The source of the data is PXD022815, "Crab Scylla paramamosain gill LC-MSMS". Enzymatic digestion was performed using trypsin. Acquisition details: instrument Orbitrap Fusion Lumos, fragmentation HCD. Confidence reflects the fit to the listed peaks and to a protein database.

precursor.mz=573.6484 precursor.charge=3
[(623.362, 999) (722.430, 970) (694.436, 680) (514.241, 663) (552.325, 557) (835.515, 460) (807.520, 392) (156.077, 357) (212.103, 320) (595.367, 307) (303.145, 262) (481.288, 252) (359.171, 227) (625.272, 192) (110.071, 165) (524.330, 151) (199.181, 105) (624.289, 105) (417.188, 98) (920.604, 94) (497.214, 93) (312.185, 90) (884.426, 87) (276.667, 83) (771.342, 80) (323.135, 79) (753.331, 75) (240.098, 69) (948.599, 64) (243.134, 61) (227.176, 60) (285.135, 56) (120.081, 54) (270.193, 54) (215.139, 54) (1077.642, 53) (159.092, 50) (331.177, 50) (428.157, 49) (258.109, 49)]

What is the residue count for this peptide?
Residue count: 15.

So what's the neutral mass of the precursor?
1717.923 Da. Working: subtract the proton mass 1.00728 from the m/z, then multiply by 3.

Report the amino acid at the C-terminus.
H, that is, histidine.

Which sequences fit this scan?
RIPNAAVLLEQPNFH
Conf.: 99%

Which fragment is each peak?
imm H at 110.071, imm F at 120.081, y1 at 156.077, int LL-CO at 199.181, int PN at 212.103, int LE-CO at 215.139, int LL at 227.176, int EQ-H2O at 240.098, int LE at 243.134, int EQ at 258.109, b2 at 270.193, b5^2 at 276.667, y2-H2O at 285.135, y2 at 303.145, b6^2 at 312.185, int PNF at 359.171, y3 at 417.188, b4 at 481.288, y4-NH3 at 497.214, y4 at 514.241, a5 at 524.330, b5 at 552.325, a6 at 595.367, b6 at 623.362, y5-NH3 at 625.272, a7 at 694.436, b7 at 722.430, y6-H2O at 753.331, y6 at 771.342, a8 at 807.520, b8 at 835.515, y7 at 884.426, a9 at 920.604, b9 at 948.599, b10 at 1077.642

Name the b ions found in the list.
b2, b4, b5, b6, b7, b8, b9 and b10.